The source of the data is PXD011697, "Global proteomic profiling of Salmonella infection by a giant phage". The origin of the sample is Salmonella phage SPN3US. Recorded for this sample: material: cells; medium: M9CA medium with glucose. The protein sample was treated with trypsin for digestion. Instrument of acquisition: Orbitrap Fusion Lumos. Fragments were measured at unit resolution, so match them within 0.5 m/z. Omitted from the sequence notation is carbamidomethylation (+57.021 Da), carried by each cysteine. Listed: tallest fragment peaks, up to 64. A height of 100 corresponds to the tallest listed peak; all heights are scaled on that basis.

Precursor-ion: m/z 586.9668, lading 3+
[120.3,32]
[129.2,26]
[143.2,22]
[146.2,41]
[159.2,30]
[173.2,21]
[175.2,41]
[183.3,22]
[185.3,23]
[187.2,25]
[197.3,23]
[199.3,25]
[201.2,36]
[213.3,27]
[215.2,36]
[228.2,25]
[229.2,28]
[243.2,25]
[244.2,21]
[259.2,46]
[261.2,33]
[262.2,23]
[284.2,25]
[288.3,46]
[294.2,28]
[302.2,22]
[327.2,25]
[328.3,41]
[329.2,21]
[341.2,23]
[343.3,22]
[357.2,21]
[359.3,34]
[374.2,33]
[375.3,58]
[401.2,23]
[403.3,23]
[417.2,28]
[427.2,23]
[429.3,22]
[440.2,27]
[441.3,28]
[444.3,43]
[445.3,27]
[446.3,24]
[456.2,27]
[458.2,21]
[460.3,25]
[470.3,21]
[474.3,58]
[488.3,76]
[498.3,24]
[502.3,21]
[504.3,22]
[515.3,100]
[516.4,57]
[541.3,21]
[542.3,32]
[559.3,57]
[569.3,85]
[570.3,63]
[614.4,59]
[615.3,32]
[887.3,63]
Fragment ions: 175.2 y1+ +R, 288.3 y2+ +L, 444.3 y4+ +GV, 515.3 y5+ +A, 614.4 y6+ +V, 229.2 b2+ +LD, 427.2 y4-NH3+, 498.3 y5-NH3+, 201.2 a2+, 502.3 a4+, 159.2 imm W
Candidate: LDWDEMQNLVAGVLR (high, 99%)
Modifications: none
Bonds covered: 6 of 14
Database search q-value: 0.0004
Order not fixed by the main ion series: L1-D2, W3-L9, G12-V13